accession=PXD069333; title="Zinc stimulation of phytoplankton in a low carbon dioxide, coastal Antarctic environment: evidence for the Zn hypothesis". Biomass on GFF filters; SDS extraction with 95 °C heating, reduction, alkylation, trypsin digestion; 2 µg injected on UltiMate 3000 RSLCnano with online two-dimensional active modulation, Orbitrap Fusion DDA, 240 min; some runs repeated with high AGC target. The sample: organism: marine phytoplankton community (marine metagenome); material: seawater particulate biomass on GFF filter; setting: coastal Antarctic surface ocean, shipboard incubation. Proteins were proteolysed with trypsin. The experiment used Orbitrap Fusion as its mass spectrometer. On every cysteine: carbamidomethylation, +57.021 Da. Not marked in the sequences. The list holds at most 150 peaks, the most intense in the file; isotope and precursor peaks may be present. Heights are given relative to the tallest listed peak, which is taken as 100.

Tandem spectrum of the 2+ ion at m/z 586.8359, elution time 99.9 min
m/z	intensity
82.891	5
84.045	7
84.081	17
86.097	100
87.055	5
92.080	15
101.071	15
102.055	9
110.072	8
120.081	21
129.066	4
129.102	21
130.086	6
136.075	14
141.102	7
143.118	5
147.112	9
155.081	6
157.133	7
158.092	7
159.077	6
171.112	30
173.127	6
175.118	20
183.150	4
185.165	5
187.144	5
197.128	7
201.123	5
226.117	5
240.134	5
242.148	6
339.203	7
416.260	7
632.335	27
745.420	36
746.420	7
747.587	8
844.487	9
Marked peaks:
- L/I immonium, 86.097
- y6, 745.420
- b2, 171.112
- y5, 632.335
- y1, 175.118
- Q immonium, 101.071
- y7, 844.487
- y1-NH3, 158.092
- Q-NH3 immonium, 84.045
- y3, 416.260
- y6 M+1, 746.420
- internal-AS, 159.077
- b3, 242.148
- a2, 143.118
- internal-GA, 129.066
Candidate sequences:
  LGASVITDQIR, very strong, 99%
Elemental formula: C50H89N15O17 | Calculated monoisotopic mass: 1171.6561 Da | Explained intensity: 58% | Cleavages seen: 7 of 10 | Order not shown by the fragments: L1-G2, T7-D8, Q9-I10